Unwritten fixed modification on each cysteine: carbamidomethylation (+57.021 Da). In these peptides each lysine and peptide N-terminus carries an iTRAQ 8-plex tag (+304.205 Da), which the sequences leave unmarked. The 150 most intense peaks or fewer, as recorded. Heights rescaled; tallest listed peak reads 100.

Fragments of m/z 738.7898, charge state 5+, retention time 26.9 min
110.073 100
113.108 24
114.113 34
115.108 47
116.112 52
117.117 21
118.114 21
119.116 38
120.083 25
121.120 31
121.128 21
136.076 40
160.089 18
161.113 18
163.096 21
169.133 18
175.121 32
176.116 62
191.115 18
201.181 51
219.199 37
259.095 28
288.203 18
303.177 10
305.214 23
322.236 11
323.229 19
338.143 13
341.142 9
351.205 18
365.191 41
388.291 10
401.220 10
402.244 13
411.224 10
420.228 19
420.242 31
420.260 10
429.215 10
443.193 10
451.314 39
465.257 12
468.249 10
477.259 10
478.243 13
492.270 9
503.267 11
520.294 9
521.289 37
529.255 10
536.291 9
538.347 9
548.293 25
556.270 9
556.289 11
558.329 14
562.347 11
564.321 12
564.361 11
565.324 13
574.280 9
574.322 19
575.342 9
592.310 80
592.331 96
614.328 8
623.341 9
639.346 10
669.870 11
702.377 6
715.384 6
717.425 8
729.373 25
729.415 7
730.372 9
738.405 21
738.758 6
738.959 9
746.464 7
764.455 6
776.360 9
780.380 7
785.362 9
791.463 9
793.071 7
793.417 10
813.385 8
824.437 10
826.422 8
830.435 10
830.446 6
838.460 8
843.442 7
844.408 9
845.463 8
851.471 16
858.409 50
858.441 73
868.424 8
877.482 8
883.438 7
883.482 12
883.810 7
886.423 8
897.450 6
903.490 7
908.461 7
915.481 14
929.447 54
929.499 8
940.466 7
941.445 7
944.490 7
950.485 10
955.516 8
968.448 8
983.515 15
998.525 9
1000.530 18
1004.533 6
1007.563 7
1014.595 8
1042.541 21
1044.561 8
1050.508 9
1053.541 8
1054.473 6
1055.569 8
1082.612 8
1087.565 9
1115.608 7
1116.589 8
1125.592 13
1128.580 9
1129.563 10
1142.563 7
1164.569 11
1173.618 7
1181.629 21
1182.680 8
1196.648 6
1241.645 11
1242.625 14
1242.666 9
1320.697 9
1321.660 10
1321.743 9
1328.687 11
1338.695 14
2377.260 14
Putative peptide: DTAHEAISAIFSEENKPVAAPTEDINRR
Certainty: very strong
PTMs: only the fixed ones
Molecular formula: C145[13C]14H257N45[15N]2O53
Error: -3.9 ppm
Explained intensity: 42%
Backbone bonds with an ion: 16 of 27
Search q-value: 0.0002
Neutral mass: 3688.913 Da
Order not fixed by the main ion series: A9-I10, S12-E13, E14-K16, V18-A19, P21-R27
Explained peaks:
ion	m/z
y1+	175.12
y8+	1000.53
y9++	536.29
y11+	1241.65
y12+	1338.70
y12++	669.87
y15++	1007.56
y17++	1115.61
y18+	2377.26
y21+++	883.48
b1+	420.24
b2+	521.29
b3+	592.33
b4+	729.37
b4++	365.19
b5+	858.44
b6+	929.45
b7+	1042.54
b8+	1129.56
y8-NH3+	983.52
y9-H2O+	1053.54
y10-NH3+	1125.59
y12-H2O+	1320.70
y12-NH3+	1321.66
b2-H2O+	503.27
b3-H2O+	574.32
b8-H2O++	556.29
a3+	564.32
a5+	830.44
immonium H	110.07
cleaved tag	305.21
reporter	113.11
reporter	114.11
reporter	115.11
reporter	116.11
reporter	117.12
reporter	118.11
reporter	119.12
reporter	121.12
b4+ 13C	730.37
y21+++ 13C	883.81

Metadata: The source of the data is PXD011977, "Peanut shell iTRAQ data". Sampled organism(s): Arachis hypogaea. Experimental condition: run type: fraction series; material: shell; extract: high-pH reversed-phase peptide fraction; itraq channels: mixed treatment conditions. enzyme=trypsin. The mass spectrometer used for acquisition was TripleTOF 5600.